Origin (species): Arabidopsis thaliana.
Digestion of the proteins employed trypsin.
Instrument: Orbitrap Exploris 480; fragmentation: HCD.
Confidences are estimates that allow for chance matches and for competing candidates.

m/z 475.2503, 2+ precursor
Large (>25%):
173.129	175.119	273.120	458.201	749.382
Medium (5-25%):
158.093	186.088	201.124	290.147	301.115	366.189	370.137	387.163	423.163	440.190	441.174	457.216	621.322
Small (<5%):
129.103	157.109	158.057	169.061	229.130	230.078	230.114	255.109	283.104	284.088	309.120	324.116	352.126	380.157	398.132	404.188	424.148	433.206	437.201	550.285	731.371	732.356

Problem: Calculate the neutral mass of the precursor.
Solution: Subtract 1.00728 from the m/z and multiply the result by 2: 948.486 Da.

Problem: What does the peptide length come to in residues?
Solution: Its length is 8 residues.

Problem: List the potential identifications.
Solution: TVQALLC[Methylthio]R
Chance of being right: 99%

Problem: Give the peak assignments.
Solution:
y1-H2O	157.11
y1-NH3	158.09
a2	173.13
y1	175.12
b2	201.12
y2	324.12
y3	437.20
y4	550.29
y5	621.32
y6-NH3	732.36
y6	749.38

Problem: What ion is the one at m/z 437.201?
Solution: m/z 437.201 is due to y3, that is, the last 3 residues (LCR), charge 1+.

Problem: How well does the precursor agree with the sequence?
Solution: Using the theoretical m/z of 475.2515, one obtains an error of -2.6 ppm.

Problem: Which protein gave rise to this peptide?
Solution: ATP synthase protein MI25 (ATP4, Q04613), residues 119 to 126.